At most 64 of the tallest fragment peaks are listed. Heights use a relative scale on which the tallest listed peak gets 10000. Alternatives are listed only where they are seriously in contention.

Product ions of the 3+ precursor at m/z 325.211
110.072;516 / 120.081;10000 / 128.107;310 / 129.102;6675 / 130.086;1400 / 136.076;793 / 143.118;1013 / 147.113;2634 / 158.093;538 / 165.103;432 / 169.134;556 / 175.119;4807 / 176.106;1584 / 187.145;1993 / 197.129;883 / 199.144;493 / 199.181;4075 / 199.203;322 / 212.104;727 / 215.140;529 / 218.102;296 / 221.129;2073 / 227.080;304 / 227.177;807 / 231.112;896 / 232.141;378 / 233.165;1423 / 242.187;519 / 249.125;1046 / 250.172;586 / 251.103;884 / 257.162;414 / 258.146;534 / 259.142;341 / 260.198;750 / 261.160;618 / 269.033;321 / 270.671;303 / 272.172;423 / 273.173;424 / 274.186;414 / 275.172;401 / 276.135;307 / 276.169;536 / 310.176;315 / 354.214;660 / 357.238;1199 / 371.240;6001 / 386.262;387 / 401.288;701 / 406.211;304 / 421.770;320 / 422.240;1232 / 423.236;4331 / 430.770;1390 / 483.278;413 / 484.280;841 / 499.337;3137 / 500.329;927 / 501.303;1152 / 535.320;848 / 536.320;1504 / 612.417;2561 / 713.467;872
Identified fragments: 175.12 [y1 +R], 274.19 [y2 +V], 371.24 [y3 +P], 499.34 [y4 +K], 250.17 [y4^2], 612.42 [y5 +L], 713.47 [y6 +T], 357.24 [y6^2], 430.77 [y7^2 +F], 261.16 [b2 +IF], 158.09 [y1-17], 257.16 [y2-17], 354.21 [y3-17], 421.77 [y7-18^2], 233.17 [a2], 169.13 [internal-PV-28], 187.15 [internal-TL-28], 197.13 [internal-PV], 215.14 [internal-TL], 221.13 [internal-FT-28], 231.11 [internal-FT-18], 242.19 [internal-LK], 249.13 [internal-FT], 120.08 [immonium F]
Candidate peptides:
* IFTLKPVR - very strong
Calculated monoisotopic mass: 972.6120 Da
Explained intensity: 51%
Bonds covered: 7 of 7
Source protein: Nucleoporin SEH1 (SEH1L, Q96EE3)

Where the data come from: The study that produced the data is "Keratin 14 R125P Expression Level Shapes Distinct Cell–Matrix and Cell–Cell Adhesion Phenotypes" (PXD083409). Species: Homo sapiens. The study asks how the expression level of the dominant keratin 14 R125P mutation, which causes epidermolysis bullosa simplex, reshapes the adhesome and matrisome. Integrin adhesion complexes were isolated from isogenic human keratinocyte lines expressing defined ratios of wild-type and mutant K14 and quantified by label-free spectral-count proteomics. Sample conditions: material: integrin adhesion complexes from keratinocytes; time: 72 h culture; extract: DTBP-crosslinked integrin adhesion complex isolation, in-gel trypsin digestion. enzyme=trypsin. Instrument = Q Exactive HF.